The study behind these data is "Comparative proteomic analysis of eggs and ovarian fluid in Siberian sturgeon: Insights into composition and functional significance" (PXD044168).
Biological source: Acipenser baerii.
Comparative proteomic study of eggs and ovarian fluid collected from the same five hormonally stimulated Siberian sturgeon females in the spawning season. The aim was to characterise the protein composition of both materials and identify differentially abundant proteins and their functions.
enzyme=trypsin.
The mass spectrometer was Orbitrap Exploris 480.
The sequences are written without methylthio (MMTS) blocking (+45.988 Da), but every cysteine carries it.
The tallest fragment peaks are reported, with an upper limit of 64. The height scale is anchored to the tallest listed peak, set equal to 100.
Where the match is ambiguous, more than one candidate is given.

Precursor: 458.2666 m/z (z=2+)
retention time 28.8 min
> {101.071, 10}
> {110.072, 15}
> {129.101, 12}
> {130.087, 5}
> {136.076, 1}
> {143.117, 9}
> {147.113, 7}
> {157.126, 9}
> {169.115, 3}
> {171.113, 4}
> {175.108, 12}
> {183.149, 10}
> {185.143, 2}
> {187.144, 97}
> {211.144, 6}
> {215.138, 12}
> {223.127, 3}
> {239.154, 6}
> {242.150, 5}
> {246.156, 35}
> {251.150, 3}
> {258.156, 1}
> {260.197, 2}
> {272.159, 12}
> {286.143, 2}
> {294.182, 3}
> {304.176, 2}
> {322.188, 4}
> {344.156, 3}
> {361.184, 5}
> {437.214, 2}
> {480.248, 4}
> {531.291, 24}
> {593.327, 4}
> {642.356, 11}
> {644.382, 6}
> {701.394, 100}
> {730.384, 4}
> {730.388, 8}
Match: TIGIAVDAR
How sure: 98%
Formula: C39H70N12O13
Precursor error: +0.1 ppm
Intensity explained: 68%
Bond coverage: 5 of 8
Observed mass: 914.519 Da
Assignments: y2 = 246.156, y3 = 361.184, y5 = 531.291, y6 = 644.382, y7 = 701.394, b2 = 215.138, b3 = 272.159, y3-NH3 = 344.156, a2 = 187.144, internal IG-CO = 143.117, internal IG = 171.113, internal GIA = 242.150, internal AVD = 286.143